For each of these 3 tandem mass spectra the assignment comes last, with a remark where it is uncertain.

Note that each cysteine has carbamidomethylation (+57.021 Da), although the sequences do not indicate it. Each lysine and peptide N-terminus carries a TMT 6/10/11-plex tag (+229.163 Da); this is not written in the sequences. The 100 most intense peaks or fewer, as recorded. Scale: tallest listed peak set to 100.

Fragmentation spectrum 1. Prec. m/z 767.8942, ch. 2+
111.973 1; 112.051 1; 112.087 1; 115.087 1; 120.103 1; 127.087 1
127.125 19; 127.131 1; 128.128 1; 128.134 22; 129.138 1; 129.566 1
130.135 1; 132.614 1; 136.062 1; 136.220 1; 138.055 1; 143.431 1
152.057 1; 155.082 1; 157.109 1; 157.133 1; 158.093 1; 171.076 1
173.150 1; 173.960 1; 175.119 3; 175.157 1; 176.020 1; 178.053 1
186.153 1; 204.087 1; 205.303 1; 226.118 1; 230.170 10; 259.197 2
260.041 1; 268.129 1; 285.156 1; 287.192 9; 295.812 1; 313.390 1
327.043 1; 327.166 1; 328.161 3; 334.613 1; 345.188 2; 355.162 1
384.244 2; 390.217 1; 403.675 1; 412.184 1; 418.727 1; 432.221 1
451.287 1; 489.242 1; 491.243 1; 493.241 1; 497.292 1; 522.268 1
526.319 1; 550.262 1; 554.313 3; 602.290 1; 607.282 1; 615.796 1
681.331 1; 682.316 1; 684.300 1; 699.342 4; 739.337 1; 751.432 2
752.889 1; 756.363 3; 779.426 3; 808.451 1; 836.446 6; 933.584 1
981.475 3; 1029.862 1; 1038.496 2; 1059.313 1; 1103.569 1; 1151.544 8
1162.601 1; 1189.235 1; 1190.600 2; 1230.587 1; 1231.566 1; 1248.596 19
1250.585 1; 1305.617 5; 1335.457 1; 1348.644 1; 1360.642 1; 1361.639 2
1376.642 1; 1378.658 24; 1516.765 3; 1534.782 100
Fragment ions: 175.119 -> y1, 345.188 -> y3, 432.221 -> y4, 489.242 -> y5, 602.290 -> y6, 699.342 -> y7, 756.363 -> y8, 981.475 -> y10, 491.243 -> y10++, 1038.496 -> y11, 1151.544 -> y12, 1248.596 -> y13, 287.192 -> b1, 384.244 -> b2, 497.292 -> b3, 554.313 -> b4, 779.426 -> b6, 836.446 -> b7, 1103.569 -> b10, 1190.600 -> b11, 157.109 -> y1-H2O, 158.093 -> y1-NH3, 328.161 -> y3-NH3, 681.331 -> y7-H2O, 682.316 -> y7-NH3, 739.337 -> y8-NH3, 1230.587 -> y13-H2O, 1231.566 -> y13-NH3, 615.796 -> y13-H2O++, 259.197 -> a1, 526.319 -> a4, 751.432 -> a6, 808.451 -> a7, 1162.601 -> a11, 1534.782 -> precursor, 268.129 -> int(PP(+15.99)G), 355.162 -> int(PP(+15.99)GS), 493.241 -> int(PP(+15.99)GPQ), 550.262 -> int(PP(+15.99)GPQG), 112.087 -> imm R-NH3, 230.170 -> whole tag, 127.125 -> reporter ion, 127.131 -> reporter ion, 128.128 -> reporter ion, 128.134 -> reporter ion, 129.138 -> reporter ion, 130.135 -> reporter ion
Assignment: GPP(+15.99)GPQGPP(+15.99)GSP(+15.99)GR (0.75)

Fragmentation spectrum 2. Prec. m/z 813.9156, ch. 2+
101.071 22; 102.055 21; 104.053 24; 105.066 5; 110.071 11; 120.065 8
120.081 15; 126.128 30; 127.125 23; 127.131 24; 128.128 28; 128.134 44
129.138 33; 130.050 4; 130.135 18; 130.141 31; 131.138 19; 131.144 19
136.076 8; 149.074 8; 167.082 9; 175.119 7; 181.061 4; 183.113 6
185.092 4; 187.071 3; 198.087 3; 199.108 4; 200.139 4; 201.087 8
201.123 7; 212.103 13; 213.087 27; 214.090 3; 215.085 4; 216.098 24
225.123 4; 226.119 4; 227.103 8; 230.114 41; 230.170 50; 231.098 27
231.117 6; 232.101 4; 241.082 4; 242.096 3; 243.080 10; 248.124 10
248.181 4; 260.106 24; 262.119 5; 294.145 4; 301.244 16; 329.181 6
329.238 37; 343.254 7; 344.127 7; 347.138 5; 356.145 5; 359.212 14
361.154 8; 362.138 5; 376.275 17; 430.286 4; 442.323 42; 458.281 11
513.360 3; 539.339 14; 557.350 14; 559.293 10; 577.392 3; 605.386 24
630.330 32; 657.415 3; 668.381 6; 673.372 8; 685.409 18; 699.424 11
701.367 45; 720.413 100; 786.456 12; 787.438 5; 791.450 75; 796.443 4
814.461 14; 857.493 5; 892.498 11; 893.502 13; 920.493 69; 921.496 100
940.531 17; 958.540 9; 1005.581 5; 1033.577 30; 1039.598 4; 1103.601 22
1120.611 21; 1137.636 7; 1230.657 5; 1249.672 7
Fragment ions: 120.065 -> y1, 248.124 -> y2, 329.238 -> b1, 442.323 -> b2, 605.386 -> b3, 720.413 -> b4, 791.450 -> b5, 920.493 -> b6, 1033.577 -> b7, 1120.611 -> b8, 102.055 -> y1-H2O, 230.114 -> y2-H2O, 231.098 -> y2-NH3, 361.154 -> y3-H2O, 362.138 -> y3-NH3, 1230.657 -> b9-H2O, 301.244 -> a1, 577.392 -> a3, 892.498 -> a6, 1005.581 -> a7, 183.113 -> int(LS-H2O), 187.071 -> int(DA), 198.087 -> int(SQ-H2O), 201.087 -> int(AE), 201.123 -> int(LS), 216.098 -> int(SQ), 260.106 -> int(QM), 329.181 -> int(LSQ), 347.138 -> int(SQM), 101.071 -> imm Q, 104.053 -> imm M, 136.076 -> imm Y, 230.170 -> whole tag, 126.128 -> reporter ion, 127.125 -> reporter ion, 127.131 -> reporter ion, 128.128 -> reporter ion, 128.134 -> reporter ion, 129.138 -> reporter ion, 130.135 -> reporter ion, 130.141 -> reporter ion, 131.138 -> reporter ion, 131.144 -> reporter ion, 231.117 -> y2-H2O 13C, 232.101 -> y2-NH3 13C
Assignment: VLYDAELSQMQT (0.99)
Mass error: -0.4 ppm | Protein's organism: Homo sapiens

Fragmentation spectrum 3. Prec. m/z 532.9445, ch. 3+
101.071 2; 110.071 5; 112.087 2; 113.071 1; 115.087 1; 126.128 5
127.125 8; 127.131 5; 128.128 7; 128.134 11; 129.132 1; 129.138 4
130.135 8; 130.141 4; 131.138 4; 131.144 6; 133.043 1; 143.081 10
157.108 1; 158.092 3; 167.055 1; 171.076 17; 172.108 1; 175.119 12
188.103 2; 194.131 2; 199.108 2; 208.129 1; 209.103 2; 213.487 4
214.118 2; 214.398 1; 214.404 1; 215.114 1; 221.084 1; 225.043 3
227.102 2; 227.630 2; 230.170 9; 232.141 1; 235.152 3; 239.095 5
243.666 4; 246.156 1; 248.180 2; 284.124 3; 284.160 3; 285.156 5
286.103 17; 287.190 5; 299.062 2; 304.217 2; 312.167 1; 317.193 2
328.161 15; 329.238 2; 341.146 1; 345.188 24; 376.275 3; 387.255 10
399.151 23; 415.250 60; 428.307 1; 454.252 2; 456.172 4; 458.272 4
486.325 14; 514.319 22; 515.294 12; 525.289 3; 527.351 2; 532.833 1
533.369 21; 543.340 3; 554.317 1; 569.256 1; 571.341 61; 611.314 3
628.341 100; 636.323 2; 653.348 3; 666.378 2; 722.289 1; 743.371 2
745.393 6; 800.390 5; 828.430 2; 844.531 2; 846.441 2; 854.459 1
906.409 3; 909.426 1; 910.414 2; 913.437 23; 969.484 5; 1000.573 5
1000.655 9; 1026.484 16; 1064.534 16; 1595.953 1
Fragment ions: 175.119 -> y1, 232.141 -> y2, 345.188 -> y3, 458.272 -> y4, 515.294 -> y5, 628.341 -> y6, 743.371 -> y7, 800.390 -> y8, 913.437 -> y9, 1026.484 -> y10, 287.190 -> b1, 415.250 -> b2, 514.319 -> b3, 571.341 -> b4, 854.459 -> b7, 969.484 -> b8, 157.108 -> y1-H2O, 158.092 -> y1-NH3, 215.114 -> y2-NH3, 328.161 -> y3-NH3, 611.314 -> y6-NH3, 554.317 -> b4-NH3, 666.378 -> b5-H2O, 387.255 -> a2, 486.325 -> a3, 143.081 -> int(GP(+15.99)-CO), 171.076 -> int(GP(+15.99)), 199.108 -> int(P(+15.99)P(+15.99)-CO), 227.102 -> int(P(+15.99)P(+15.99)), 284.124 -> int(GP(+15.99)P(+15.99)), 284.160 -> int(P(+15.99)GL), 285.156 -> int(QVG), 286.103 -> int(P(+15.99)GD), 341.146 -> int(GP(+15.99)P(+15.99)G), 399.151 -> int(P(+15.99)P(+15.99)GD), 456.172 -> int(P(+15.99)GDP(+15.99)G), 569.256 -> int(P(+15.99)GDP(+15.99)GL), 101.071 -> imm Q, 112.087 -> imm R-NH3, 230.170 -> whole tag, 126.128 -> reporter ion, 127.125 -> reporter ion, 127.131 -> reporter ion, 128.128 -> reporter ion, 128.134 -> reporter ion, 129.132 -> reporter ion, 129.138 -> reporter ion, 130.135 -> reporter ion, 130.141 -> reporter ion, 131.138 -> reporter ion, 131.144 -> reporter ion
Assignment: GQVGP(+15.99)P(+15.99)GDP(+15.99)GLP(+15.99)GR (0.90)
Mass error: +0.6 ppm | Protein's organism: Homo sapiens

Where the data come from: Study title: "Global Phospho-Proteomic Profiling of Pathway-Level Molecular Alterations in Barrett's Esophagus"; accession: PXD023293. The sample is from Homo sapiens. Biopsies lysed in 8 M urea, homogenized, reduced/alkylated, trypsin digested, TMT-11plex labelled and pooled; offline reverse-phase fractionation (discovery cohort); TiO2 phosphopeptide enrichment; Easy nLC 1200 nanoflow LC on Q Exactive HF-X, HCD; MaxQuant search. The proteins underwent trypsin digestion. The peptides were measured on Q Exactive HF-X. Fragment peaks have been charge-reduced to 1+ wherever their charge could be determined.